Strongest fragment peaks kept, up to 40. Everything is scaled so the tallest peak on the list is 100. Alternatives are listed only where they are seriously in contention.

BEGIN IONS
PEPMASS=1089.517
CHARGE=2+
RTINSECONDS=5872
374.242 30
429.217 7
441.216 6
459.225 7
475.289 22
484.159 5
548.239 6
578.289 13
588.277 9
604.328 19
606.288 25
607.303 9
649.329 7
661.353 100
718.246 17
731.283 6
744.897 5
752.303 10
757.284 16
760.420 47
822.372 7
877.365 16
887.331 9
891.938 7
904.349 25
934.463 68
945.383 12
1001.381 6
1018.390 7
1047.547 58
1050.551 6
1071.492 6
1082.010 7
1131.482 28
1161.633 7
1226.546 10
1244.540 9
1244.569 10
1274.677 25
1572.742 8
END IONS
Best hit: SVSQGFC[Trioxidation]FNILC[Propionamide]VGETGLGK, 90%
PTMs: trioxidation on C7 and propionamide on C12
Formula: C93H148N24O32S2
Intensity explained: 79%
Bond coverage: 12 of 19
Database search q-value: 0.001
From protein: Septin-6 (SEPTIN6, Q14141)
Protein's organism: Homo sapiens
Observed mass: 2177.019 Da
Fragment assignments: 374.242 is y(4) | 475.289 is y(5) +T | 604.328 is y(6) +E | 661.353 is y(7) +G | 760.420 is y(8) +V | 934.463 is y(9) +C[Propionamide] | 1047.547 is y(10) +L | 1274.677 is y(12) +NI | 1572.742 is y(14) +C[Trioxidation]F | 459.225 is b(5) | 606.288 is b(6) +F | 757.284 is b(7) +C[Trioxidation] | 904.349 is b(8) +F | 1018.390 is b(9) +N | 1131.482 is b(10) +I | 1244.569 is b(11) +L | 441.216 is b(5)-H2O | 588.277 is b(6)-H2O | 887.331 is b(8)-NH3 | 1001.381 is b(9)-NH3 | 1226.546 is b(11)-H2O | 578.289 is a(6)

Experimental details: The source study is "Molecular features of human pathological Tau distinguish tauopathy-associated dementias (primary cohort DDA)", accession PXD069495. Taxon: Homo sapiens. The sample: material: cerebral cortex; clinical group: chronic traumatic encephalopathy; extract: sarkosyl-insoluble fraction. Digested with trypsin. Instrument of acquisition: timsTOF Pro.